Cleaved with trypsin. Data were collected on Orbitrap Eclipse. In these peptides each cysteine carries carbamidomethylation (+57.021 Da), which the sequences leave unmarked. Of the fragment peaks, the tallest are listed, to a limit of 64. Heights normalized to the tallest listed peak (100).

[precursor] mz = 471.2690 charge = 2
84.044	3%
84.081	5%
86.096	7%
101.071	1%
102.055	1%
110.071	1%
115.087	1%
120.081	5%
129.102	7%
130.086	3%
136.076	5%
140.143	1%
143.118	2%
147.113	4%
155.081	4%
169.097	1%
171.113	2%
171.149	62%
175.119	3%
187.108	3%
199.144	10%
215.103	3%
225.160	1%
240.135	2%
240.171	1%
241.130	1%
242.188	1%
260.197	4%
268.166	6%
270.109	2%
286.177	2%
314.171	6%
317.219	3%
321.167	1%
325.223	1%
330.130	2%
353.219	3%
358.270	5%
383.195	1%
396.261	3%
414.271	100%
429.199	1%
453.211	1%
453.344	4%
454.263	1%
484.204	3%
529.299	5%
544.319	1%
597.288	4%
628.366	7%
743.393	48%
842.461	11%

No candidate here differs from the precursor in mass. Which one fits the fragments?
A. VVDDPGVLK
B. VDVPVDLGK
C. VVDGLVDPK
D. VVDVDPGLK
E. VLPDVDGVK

The answer is D. Per candidate, the matched b and y ions number 8 for A, 6 for B, 7 for C, 10 for D and 2 for E.

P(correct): 99%
Annotation:
84.081: K-NH3 immonium
86.096: L/I immonium
129.102: y1-H2O
130.086: y1-NH3
143.118: internal GL-CO
147.113: y1
155.081: internal PG
171.113: internal GL
171.149: a2
187.108: internal VD-CO
199.144: b2
215.103: internal VD
242.188: y2-H2O
260.197: y2
268.166: internal PGL
270.109: internal DPG
286.177: a3
314.171: b3
317.219: y3
330.130: internal DVD
383.195: internal DPGL
396.261: y4-H2O
414.271: y4
429.199: internal VDVD
529.299: y5
628.366: y6
743.393: y7
842.461: y8